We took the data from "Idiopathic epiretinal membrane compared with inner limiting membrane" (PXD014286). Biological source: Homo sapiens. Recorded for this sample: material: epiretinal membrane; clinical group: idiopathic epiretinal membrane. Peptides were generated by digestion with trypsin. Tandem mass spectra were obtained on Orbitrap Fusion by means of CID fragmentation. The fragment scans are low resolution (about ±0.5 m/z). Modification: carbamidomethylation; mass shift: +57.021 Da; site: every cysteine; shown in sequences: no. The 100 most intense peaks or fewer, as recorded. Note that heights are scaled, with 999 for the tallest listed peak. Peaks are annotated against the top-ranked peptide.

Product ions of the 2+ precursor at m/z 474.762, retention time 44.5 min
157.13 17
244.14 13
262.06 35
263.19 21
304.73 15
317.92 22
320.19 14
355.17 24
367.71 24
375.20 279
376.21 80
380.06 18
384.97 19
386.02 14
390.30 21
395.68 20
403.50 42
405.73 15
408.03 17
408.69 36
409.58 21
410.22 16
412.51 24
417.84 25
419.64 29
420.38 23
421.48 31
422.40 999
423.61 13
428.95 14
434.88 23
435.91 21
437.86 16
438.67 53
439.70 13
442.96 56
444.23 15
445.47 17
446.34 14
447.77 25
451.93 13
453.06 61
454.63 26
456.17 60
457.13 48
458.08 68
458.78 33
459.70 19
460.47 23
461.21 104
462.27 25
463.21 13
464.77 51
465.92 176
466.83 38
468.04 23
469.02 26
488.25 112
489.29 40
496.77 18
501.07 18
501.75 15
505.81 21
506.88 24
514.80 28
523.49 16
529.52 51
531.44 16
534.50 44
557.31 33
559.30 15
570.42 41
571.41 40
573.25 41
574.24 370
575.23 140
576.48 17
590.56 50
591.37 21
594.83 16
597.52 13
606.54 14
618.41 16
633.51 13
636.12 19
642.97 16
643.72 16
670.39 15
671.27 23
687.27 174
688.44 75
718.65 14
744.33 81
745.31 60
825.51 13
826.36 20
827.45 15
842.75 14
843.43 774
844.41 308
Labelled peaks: y3 (262.06); y4 (375.20); y4 13C (376.21); b5 (461.21); b5 13C (462.27); prec-H2O++ (465.92); y5 (488.25); y5 13C (489.29); b6-NH3 (557.31); b6 (574.24); b6 13C (575.23); b7 (687.27); b7 13C (688.44); y8 or b8 (744.33); b9 (843.43); b9 13C (844.41)
Rank 1: FGANAILGVS
Confidence: near certain, 99%
Chemical formula: C43H69N11O13; Monoisotopic mass: 947.5076 Da; Intensity explained: 48%; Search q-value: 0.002; Specificity: one end was not made by the enzyme